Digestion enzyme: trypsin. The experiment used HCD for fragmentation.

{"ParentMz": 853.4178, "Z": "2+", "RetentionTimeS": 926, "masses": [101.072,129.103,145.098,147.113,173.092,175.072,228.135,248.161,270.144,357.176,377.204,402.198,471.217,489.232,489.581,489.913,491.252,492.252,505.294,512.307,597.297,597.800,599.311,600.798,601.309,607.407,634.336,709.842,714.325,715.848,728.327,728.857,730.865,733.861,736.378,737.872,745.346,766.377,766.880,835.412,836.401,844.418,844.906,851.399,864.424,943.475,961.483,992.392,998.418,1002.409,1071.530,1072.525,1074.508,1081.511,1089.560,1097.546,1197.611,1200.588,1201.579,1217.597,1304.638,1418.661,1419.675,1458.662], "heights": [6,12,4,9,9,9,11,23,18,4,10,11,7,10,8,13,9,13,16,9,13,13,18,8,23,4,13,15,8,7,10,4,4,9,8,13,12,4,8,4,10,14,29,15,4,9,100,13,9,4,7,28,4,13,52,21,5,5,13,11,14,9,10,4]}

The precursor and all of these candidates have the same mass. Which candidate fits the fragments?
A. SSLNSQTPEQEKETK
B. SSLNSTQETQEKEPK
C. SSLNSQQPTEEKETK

Choose C, SSLNSQQPTEEKETK. Series b and y, matched ions: 15 for A, 9 for B and 18 for C.

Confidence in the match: 0.99
Ion assignments: 101.072 [immonium Q], 129.103 [y1-H2O], 147.113 [y1], 175.072 [b2], 228.135 [int(LN)], 248.161 [y2], 270.144 [b3-H2O], 377.204 [y3], 402.198 [b4], 471.217 [b5-H2O], 489.232 [b5], 505.294 [y4], 600.798 [y10-NH3(2+)], 634.336 [y5], 709.842 [y12(2+)], 714.325 [int(PTEEKE)], 728.327 [b7-NH3], 745.346 [b7], 766.377 [y13(2+)], 844.418 [precursor-H2O(2+)], 844.906 [precursor-NH3(2+)], 864.424 [y7], 943.475 [y8-H2O], 961.483 [y8], 1071.530 [y9-H2O], 1072.525 [y9-NH3], 1089.560 [y9], 1200.588 [y10-NH3], 1217.597 [y10], 1304.638 [y11], 1418.661 [y12], 1419.675 [y12 M+1], 1458.662 [b13]